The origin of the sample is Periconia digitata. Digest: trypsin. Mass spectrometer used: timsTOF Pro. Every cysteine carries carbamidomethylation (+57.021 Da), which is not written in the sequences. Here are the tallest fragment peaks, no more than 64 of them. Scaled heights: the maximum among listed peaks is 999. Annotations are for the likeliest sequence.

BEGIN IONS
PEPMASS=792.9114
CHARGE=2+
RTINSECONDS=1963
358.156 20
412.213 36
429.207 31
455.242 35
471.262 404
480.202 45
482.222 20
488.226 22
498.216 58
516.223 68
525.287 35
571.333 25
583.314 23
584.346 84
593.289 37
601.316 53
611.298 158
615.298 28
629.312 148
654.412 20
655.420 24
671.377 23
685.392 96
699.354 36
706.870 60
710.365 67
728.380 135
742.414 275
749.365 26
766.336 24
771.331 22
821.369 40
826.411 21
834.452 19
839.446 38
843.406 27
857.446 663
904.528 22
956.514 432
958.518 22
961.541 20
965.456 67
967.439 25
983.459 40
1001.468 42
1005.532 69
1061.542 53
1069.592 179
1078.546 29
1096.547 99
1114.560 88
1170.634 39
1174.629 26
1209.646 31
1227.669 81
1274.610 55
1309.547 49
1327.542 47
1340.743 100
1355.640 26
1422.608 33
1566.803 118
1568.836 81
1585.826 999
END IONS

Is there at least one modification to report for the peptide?
No, nothing to report.

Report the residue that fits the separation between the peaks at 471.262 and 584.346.
Between the peaks lies a gap of 113.084, matching leucine or isoleucine (L/I), for which the residue mass is 113.084.

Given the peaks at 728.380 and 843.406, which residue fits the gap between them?
The difference is 115.026, which corresponds to aspartate (D), residue mass 115.027.

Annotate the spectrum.
471.262	y4+
584.346	y5+ +I
685.392	y6+ +T
742.414	y7+ +G
857.446	y8+ +D
956.514	y9+ +V
1069.592	y10+ +L
1170.634	y11+ +T
1227.669	y12+ +G
1340.743	y13+ +I
358.156	b3+ +EDI
516.223	b5+ +GT
629.312	b6+ +L
728.380	b7+ +V
843.406	b8+ +D
1001.468	b10+ +GT
1114.560	b11+ +I
839.446	y8-H2O+
1209.646	y12-H2O+
498.216	b5-H2O+
611.298	b6-H2O+
710.365	b7-H2O+
983.459	b10-H2O+
1096.547	b11-H2O+
601.316	a6+

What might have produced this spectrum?
1. EDIGTLVDGTIPQAR (secure)

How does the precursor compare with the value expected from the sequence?
The m/z should be 792.9150 in theory, so the error is -4.6 ppm.

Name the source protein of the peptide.
hydroxyacid-oxoacid transhydrogenase (PDIGIT_LOCUS4855, A0A9W4XT33), residues 451 to 465.

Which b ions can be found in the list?
b3, b5, b6, b7, b8, b10 and b11.